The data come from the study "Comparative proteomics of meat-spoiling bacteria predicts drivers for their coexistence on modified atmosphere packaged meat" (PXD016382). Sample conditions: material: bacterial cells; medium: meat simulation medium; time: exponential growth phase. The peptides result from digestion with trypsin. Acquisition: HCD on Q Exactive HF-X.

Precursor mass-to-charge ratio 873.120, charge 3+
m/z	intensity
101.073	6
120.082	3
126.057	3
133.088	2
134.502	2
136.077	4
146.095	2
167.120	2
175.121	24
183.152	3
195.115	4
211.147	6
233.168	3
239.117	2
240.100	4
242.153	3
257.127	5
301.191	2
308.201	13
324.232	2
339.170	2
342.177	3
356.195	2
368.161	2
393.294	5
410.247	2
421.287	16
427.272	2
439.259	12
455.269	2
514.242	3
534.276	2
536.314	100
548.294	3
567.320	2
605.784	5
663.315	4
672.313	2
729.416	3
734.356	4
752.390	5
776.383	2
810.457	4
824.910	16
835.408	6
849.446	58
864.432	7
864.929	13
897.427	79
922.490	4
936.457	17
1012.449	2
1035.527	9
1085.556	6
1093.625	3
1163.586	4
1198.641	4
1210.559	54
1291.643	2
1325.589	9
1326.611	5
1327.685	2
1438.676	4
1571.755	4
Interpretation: FLQPHEVAYLQQQVTTADEMLR
ID confidence: very strong
Elemental formula: C116H181N31O36S | Monoisotopic mass: 2616.3006 Da | Bond coverage: 12 of 21 | From protein: Glucose-6-phosphate isomerase (pgi, A0AAW9K0W1) | Position in protein: 14-35 | Organism: Carnobacterium maltaromaticum | Neutral mass: 2616.338 Da | Residues whose order the peaks leave open: F1-A8, E19-L21
Fragment assignments:
- immonium Q, 101.073
- immonium F, 120.082
- immonium Y, 136.077
- y1, 175.121
- a2, 233.168
- b9-H2O++, 534.276
- y4, 548.294
- y5, 663.315
- y6, 734.356
- y7, 835.408
- b8, 922.490
- y8, 936.457
- y9, 1035.527
- b9, 1085.556
- y10, 1163.586
- b10, 1198.641
- y11, 1291.643